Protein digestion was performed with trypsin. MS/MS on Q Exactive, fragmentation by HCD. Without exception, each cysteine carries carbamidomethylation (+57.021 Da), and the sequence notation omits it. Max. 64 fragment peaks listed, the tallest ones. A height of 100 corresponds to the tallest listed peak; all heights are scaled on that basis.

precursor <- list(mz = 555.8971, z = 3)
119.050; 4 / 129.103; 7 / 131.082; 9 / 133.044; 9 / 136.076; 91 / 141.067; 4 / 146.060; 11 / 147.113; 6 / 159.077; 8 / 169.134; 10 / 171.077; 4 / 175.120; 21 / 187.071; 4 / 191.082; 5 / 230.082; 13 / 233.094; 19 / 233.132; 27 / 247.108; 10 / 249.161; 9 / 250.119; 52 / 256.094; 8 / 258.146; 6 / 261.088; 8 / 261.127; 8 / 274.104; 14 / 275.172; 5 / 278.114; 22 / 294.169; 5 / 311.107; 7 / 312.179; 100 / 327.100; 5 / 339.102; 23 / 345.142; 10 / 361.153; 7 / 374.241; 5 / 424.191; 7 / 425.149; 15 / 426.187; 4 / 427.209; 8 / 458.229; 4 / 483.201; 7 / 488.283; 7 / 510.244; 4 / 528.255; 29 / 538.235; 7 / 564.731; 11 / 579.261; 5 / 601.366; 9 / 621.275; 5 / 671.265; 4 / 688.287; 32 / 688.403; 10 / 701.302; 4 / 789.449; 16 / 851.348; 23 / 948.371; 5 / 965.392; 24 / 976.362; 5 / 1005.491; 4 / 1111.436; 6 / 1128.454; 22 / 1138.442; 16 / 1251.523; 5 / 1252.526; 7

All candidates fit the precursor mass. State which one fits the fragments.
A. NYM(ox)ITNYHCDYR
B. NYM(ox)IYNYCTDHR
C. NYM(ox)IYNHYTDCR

NYM(ox)IYNYCTDHR, candidate B. Matched ions (b and y): 7 for A, 16 for B and 11 for C.

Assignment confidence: confident
Peak assignments:
  175.120 y1
  312.179 y2
  427.209 y3
  528.255 y4
  688.287 y5
  851.348 y6
  965.392 y7
  483.201 y7^2+
  1128.454 y8
  564.731 y8^2+
  621.275 y9^2+
  278.114 b2
  425.149 b3
  538.235 b4
  701.302 b5
  1138.442 b8
  294.169 y2-H2O
  510.244 y4-H2O
  671.265 y5-NH3
  948.371 y7-NH3
  1111.436 y8-NH3
  261.088 b2-NH3
  361.153 b3-CH4SO
  250.119 a2
  233.132 int(M(ox)I-CO)
  261.127 int(M(ox)I)
  311.107 int(YM(ox))
  424.191 int(YM(ox)I)
  133.044 imm C(cam)
  136.076 imm Y